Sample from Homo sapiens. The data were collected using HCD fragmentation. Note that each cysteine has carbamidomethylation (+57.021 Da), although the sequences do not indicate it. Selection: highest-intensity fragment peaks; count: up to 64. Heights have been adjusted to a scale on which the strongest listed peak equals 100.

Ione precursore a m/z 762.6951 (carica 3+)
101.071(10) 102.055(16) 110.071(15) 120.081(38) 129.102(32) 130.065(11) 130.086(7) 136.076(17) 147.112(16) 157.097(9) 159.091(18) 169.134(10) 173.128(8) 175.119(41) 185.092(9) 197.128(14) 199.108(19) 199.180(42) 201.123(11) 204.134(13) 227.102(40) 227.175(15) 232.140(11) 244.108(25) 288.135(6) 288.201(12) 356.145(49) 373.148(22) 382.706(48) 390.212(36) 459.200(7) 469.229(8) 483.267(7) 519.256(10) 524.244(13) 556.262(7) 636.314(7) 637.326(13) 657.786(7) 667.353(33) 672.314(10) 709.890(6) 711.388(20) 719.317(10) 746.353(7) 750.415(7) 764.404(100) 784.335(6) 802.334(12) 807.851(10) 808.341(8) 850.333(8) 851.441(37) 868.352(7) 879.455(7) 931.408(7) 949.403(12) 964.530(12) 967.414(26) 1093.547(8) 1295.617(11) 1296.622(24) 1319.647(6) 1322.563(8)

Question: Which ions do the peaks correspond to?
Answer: y1 = 147.112, y4 = 483.267, y6 = 667.353, y7 = 764.404, y7^2 = 382.706, y8 = 851.441, y9 = 964.530, y10 = 1093.547, y12 = 1319.647, b2 = 197.128, b7 = 719.317, b9 = 967.414, b12 = 1322.563, y1-18 = 129.102, y1-17 = 130.086, y2-17 = 201.123, b8-18 = 802.334, b9-18 = 949.403, a2 = 169.134, int. PEE = 356.145, int. PEEL = 469.229, int. PEELS = 556.262, immonium Q = 101.071, immonium E = 102.055, immonium H = 110.071, immonium F = 120.081

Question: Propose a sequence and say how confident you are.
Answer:
1. VPSTCSSTFPEELSPPSHQAK [very high]

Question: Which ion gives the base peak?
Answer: m/z 764.404 is identified as y7, representing the last 7 residues (PPSHQAK), charge 1+.

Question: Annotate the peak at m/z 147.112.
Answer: Peak at m/z 147.112, assigned y1: the last residue (K), charge 1+.

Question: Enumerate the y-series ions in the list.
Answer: y1, y4, y6, y7, y8, y9, y10 and y12.